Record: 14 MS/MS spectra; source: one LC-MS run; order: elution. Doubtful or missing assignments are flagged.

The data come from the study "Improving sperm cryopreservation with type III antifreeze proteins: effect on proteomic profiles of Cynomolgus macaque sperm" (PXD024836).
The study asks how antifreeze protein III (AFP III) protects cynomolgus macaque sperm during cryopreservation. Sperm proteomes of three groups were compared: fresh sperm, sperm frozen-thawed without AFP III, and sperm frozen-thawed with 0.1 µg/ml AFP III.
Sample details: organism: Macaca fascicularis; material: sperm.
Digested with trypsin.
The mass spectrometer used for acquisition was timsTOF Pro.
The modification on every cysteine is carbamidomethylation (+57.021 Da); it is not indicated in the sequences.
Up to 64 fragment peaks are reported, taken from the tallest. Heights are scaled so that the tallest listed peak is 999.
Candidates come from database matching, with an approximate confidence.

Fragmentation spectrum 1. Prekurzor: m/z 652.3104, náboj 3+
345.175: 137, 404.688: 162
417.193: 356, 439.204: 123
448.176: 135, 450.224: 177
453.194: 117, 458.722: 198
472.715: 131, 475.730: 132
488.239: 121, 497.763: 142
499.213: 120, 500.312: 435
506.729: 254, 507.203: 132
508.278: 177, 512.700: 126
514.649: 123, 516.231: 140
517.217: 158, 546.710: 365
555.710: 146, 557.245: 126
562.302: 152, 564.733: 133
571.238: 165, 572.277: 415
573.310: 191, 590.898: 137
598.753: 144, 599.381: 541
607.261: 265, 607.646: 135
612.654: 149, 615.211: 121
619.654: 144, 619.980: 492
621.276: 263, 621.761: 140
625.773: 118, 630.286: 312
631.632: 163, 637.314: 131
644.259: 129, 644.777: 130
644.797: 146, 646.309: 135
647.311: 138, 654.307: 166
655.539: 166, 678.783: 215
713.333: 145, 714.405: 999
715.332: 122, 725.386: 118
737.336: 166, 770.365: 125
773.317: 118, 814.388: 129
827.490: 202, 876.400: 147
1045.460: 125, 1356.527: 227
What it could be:
1. KESKEEETS[Phospho]IDVAGKPK	very low
2. KESKEEET[Phospho]SIDVAGKPK	very low
Fragment matches (top candidate): y7 (714.405), y6 (599.381), y5 (500.312), b10-H3PO4++ (572.277), b10++ (621.276), b11 (1356.527), b11++ (678.783), y8 (827.490), b9-H2O++ (555.710), b6-H2O (713.333), precursor-H3PO4+++ (619.654), b3 (345.175), precursor-H2O+++ (646.309), b9++ (564.733), b8-NH3++ (472.715)

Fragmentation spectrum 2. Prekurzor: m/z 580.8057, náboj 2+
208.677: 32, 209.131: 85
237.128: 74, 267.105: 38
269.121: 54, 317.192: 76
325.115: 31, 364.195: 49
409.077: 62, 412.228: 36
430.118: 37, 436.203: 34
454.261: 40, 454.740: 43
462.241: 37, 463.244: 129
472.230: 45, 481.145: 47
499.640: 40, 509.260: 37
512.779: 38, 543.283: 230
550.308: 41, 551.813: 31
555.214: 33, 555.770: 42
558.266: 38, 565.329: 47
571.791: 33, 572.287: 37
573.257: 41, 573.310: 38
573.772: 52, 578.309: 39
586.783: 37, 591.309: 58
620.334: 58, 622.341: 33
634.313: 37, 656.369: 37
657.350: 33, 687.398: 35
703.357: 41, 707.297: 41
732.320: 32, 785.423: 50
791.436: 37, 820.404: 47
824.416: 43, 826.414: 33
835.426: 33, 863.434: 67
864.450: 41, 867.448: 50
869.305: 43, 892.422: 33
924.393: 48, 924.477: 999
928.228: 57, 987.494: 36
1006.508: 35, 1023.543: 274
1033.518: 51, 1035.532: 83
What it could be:
1. HVGT[Dehydrated]QLPEAAR	high
Fragment matches: y9 (924.477), y10 (1023.543), y5 (543.283), y3 (317.192), b2 (237.128), int. GT[Dehydrated]Q (269.121), y8 (867.448), precursor-NH3++ (572.287), y6 (656.369), y10-NH3 (1006.508), precursor-H2O++ (571.791), b8-H2O (826.414)

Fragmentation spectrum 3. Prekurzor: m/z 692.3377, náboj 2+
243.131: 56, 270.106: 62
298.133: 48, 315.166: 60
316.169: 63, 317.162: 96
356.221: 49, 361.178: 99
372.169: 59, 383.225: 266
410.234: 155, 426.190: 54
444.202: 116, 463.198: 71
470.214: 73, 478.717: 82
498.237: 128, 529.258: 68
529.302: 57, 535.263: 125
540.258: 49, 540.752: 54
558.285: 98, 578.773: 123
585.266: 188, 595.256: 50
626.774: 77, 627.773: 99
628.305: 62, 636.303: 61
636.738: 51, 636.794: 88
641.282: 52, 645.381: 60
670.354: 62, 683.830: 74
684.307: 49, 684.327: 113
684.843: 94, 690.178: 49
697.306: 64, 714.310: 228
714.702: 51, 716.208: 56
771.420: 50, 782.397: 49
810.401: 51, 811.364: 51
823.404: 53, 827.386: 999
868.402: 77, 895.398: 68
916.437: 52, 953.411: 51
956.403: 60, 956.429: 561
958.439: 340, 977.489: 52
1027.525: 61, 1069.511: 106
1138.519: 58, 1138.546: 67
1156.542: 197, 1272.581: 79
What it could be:
1. LNSLELESHADR	very high
Fragment matches: y7 (827.386), y8 (956.429), y6 (714.310), y10 (1156.542), y5 (585.266), b4-H2O (410.234), y4 (498.237), y9++ (535.263), y10++ (578.773), int. NSLE (444.202), precursor-NH3++ 13C (684.327), y9 (1069.511), y3 (361.178), y8++ (478.717), precursor-NH3++ (683.830), y8-NH3++ (470.214), y10-H2O (1138.546), b3 (315.166), int. ELE (372.169), int. LE (243.131), b5-NH3 (540.258), b7-NH3 (782.397), b3-NH3 (298.133)

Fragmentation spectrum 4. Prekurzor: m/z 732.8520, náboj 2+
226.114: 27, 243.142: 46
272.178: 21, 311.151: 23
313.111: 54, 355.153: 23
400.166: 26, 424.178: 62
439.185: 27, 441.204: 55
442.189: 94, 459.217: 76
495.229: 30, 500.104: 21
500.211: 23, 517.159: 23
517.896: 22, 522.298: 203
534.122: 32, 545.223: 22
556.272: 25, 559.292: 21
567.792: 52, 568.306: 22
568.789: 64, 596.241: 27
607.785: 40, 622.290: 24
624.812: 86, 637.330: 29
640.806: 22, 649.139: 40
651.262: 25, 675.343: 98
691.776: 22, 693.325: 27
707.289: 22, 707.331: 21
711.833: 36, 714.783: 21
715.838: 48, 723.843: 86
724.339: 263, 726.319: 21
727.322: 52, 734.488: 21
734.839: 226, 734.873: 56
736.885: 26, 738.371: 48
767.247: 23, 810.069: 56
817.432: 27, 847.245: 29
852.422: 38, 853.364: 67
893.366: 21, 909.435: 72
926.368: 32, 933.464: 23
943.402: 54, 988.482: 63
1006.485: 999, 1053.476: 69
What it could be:
1. DTNKPGNTDFSIR	very high
Fragment matches: y9 (1006.485), precursor-NH3++ (724.339), y4 (522.298), y12++ (675.343), b4-NH3 (442.189), y11++ (624.812), precursor-H2O++ (723.843), b4 (459.217), y8 (909.435), y9-H2O (988.482), b4-H2O (441.204), b3-H2O (313.111), b9 (943.402), y10++ (567.792), b7 (727.322), y6 (738.371), int. NK (243.142), y7 (852.422), b9-NH3 (926.368), y9-NH3++ (495.229), y5 (637.330), b5 (556.272)

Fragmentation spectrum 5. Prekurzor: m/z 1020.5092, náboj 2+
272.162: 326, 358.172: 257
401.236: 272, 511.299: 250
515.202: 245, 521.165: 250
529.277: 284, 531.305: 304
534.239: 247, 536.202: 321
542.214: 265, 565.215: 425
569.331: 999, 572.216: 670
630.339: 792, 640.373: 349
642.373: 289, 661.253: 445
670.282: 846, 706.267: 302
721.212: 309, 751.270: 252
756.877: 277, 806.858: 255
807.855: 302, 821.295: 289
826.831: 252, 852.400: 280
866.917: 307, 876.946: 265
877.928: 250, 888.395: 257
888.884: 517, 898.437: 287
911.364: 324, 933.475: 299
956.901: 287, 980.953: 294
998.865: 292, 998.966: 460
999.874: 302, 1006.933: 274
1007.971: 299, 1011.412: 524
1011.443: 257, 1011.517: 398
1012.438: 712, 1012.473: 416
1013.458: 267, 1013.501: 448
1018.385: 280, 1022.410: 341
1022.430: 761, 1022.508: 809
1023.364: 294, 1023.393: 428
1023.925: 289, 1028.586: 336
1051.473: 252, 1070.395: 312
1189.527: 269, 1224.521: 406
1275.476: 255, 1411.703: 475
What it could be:
1. SSLIQTPN[Deamidated]QSSQQAPVTPR	very low
2. SSLIQTPNQ[Deamidated]SSQQAPVTPR	very low
3. SSLIQTPNQSSQQ[Deamidated]APVTPR	very low
4. SSLIQTPNQSSQ[Deamidated]QAPVTPR	very low
Fragment matches (top candidate): y5 (569.331), b6 (630.339), precursor-H2O++ (1011.517), y6 (640.373), y17++ (933.475), b4 (401.236), y16++ (876.946)

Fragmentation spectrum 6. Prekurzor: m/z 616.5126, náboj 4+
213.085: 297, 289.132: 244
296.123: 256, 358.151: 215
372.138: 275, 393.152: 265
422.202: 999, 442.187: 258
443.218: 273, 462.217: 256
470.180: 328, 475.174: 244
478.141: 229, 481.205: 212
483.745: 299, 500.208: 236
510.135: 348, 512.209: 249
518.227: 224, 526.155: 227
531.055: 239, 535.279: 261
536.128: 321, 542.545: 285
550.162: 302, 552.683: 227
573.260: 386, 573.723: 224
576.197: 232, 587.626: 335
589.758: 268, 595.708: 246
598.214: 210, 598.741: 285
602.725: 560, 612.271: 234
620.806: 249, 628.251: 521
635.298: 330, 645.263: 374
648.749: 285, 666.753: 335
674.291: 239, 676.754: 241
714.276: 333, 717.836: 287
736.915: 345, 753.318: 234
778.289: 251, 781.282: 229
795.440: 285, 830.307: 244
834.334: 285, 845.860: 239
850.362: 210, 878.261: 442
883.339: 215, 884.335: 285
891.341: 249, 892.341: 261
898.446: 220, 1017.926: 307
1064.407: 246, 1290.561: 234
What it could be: unknown

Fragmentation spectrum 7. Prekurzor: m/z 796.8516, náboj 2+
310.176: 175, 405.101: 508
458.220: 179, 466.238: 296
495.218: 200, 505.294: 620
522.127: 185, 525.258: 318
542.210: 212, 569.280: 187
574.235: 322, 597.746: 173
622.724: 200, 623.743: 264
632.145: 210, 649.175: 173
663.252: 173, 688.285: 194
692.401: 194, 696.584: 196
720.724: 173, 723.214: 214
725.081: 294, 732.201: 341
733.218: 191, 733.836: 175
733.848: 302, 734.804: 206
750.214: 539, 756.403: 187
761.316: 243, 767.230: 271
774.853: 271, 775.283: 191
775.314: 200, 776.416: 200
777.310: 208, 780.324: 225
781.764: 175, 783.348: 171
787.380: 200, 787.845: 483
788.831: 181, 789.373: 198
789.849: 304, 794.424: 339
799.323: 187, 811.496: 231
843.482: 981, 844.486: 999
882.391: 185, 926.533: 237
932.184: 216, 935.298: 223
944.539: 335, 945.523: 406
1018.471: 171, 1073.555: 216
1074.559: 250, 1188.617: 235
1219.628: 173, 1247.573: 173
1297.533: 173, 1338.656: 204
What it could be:
1. CEDDETPGALSGLTK	moderate
Fragment matches: y9 13C (844.486), y9 (843.482), y5 (505.294), b6 (750.214), b3 (405.101), precursor-H2O++ (787.845), b6-H2O (732.201), y10 (944.539), y11 13C (1074.559), y10-H2O (926.533), y12 (1188.617), y11 (1073.555), b5 (649.175)

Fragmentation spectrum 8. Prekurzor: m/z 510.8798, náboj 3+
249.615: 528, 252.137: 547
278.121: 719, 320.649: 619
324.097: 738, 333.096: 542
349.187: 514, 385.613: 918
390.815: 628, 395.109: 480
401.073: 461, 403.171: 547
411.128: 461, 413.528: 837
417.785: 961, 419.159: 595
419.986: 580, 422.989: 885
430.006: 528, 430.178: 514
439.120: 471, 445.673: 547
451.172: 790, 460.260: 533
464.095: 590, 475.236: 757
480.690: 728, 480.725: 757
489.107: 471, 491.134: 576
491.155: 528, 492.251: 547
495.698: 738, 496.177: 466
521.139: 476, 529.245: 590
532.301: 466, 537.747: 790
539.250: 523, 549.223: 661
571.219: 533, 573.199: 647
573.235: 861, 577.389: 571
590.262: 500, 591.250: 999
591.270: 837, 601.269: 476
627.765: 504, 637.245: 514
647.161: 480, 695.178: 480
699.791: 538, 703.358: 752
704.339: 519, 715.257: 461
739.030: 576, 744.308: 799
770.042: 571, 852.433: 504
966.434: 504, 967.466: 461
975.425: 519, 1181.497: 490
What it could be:
1. N[Deamidated]CYQNFLDYHR	very low
2. NCYQN[Deamidated]FLDYHR	very low
Fragment matches (top candidate): y4-NH3 (573.235), y3 (475.236), y5 (703.358), y10-NH3++ (699.791), y4 (590.262), b3 (439.120), a3 (411.128)

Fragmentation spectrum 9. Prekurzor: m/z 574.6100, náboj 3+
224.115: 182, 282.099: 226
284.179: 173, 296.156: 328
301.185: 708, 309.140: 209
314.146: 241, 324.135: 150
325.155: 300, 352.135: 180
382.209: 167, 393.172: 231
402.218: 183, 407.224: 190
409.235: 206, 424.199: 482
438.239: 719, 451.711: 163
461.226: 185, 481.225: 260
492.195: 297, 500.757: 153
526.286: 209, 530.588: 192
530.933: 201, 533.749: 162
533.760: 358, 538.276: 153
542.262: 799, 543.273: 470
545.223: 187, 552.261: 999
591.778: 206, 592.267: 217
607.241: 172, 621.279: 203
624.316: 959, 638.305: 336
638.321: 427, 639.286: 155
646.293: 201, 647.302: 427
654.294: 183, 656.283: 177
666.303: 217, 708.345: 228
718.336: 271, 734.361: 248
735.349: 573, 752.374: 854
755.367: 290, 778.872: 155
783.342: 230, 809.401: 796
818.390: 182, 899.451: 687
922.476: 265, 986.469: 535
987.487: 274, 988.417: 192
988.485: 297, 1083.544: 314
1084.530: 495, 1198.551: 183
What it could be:
1. N[Ammonia-loss]AELIDPSFQWHGPK	moderate
Fragment matches: y5 (624.316), y6 (752.374), y9++ (542.262), y4 (438.239), y3 (301.185), y7 (899.451), y6-NH3 (735.349), y8 (986.469), y11-H2O++ (647.302), y9-NH3++ (533.760), y9 (1083.544), b7-H2O (718.336), b4-H2O (393.172), int. PSFQWH (783.342), b6-H2O (621.279), int. PSFQW (646.293), y10 (1198.551), b6 (639.286)

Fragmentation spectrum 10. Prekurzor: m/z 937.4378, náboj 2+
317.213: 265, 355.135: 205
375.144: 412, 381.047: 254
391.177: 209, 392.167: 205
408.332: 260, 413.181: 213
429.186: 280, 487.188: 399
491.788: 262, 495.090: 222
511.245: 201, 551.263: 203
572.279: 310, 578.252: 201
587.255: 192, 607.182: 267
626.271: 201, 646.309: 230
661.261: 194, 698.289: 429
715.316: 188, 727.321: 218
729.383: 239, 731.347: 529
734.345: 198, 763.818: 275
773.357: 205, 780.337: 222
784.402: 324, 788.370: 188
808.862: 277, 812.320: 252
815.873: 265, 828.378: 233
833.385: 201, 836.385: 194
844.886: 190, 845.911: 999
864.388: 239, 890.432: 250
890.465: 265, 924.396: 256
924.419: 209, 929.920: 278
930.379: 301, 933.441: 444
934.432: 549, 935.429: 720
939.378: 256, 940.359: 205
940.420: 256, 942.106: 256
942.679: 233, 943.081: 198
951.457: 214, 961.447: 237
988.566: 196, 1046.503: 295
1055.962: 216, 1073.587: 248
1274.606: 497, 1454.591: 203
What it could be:
1. WGQDINNLTTPLECGR	high
Fragment matches: y6 (731.347), y11 (1274.606), y8 (933.441), y3-NH3 (375.144), b4 (487.188), y10-NH3++ (572.279), b8-NH3 (924.419), b3-NH3 (355.135), y3 (392.167)

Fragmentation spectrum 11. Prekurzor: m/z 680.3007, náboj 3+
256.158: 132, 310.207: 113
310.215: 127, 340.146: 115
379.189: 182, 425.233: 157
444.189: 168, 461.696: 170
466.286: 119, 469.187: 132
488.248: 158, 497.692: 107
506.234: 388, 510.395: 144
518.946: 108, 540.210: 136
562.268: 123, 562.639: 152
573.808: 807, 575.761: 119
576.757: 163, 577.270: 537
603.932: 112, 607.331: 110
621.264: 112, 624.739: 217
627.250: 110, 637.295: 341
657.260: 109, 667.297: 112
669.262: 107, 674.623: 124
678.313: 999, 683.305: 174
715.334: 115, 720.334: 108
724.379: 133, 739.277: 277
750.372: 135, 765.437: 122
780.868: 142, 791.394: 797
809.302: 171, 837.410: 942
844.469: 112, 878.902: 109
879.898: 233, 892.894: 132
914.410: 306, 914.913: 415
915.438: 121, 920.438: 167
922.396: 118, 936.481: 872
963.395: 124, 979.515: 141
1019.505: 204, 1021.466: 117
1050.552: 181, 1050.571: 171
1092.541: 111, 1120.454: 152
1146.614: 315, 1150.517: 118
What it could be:
1. IAS[Phospho]EMAHEAVELTAAEMR	moderate
Fragment matches: y6 (678.313), y7 (791.394), y5 (577.270), y17-H3PO4++ 13C (914.913), y4 (506.234), y17-H3PO4++ (914.410), b11++ (624.739), y9 (1019.505), b9-H3PO4++ (461.696), y8 (920.438), precursor-NH3+++ (674.623), y17++ (963.395), b11-H3PO4++ (575.761), b9-H3PO4 (922.396), b10-H3PO4 (1021.466)

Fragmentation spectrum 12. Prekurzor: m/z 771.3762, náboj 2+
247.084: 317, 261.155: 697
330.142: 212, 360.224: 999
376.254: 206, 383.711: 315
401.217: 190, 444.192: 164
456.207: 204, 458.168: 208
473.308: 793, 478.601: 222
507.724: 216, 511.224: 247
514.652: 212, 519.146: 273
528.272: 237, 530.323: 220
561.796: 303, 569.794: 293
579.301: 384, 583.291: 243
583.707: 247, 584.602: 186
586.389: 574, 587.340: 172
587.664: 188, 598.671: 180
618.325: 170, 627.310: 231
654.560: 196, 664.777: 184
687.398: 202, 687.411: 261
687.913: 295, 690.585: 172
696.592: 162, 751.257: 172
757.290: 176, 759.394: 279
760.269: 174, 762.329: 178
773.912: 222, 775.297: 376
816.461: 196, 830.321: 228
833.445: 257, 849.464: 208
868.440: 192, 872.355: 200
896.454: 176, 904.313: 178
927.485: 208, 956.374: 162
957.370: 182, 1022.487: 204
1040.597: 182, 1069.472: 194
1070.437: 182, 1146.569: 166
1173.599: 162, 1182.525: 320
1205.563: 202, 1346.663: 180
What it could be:
1. FLVLLNDGNCTLY	low
Fragment matches: b3 (360.224), b4 (473.308), b2 (261.155), b5 (586.389), y10 (1182.525), y9 (1069.472), y8 13C (957.370), b10 (1146.569), y8 (956.374)

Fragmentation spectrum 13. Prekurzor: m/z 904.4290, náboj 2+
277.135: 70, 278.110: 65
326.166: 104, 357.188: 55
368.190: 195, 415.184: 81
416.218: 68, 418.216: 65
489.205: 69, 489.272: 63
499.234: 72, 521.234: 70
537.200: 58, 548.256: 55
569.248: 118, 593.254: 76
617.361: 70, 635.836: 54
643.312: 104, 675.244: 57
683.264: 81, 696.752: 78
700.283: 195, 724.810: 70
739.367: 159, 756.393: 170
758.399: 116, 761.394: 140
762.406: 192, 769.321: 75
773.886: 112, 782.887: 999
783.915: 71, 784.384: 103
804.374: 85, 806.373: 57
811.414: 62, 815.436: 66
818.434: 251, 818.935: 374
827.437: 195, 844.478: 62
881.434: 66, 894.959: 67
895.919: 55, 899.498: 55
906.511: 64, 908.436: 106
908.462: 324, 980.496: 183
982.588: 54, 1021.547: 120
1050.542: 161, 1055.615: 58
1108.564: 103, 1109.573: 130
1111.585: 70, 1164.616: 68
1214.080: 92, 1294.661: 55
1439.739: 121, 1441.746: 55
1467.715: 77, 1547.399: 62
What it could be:
1. NEPLDMSLFTLMGSPR	very high
Fragment matches: y14++ (782.887), y8 (908.462), b6 (700.283), y7 (761.394), y10 13C (1109.573), y9 (1021.547), b5 (569.248), y14-H2O++ (773.886), y6-NH3 (643.312), int. PLD (326.166), y10 (1108.564), b6-NH3 (683.264), y13 (1467.715), b7-H2O (769.321), y4 (416.218), precursor-NH3++ (895.919)

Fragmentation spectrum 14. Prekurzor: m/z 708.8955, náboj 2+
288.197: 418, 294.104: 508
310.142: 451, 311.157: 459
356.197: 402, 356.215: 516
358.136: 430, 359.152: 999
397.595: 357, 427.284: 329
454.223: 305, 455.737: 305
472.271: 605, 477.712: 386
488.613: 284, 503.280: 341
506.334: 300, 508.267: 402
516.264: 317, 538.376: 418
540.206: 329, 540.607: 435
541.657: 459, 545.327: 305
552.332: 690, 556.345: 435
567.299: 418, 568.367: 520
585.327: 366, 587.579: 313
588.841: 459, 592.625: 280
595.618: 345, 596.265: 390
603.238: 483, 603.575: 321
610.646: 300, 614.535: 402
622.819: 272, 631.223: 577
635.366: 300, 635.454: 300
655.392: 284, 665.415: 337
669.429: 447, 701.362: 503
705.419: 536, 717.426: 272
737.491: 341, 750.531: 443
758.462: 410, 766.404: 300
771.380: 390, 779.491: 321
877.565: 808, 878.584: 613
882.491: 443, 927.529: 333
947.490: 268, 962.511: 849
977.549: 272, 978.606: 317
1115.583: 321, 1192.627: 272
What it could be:
1. LLEVPVLLTEQY	moderate
Fragment matches: y8 (962.511), b8 (877.565), b5 (552.332), b3 (356.215), y2 (310.142), b9 (978.606), y6 (766.404)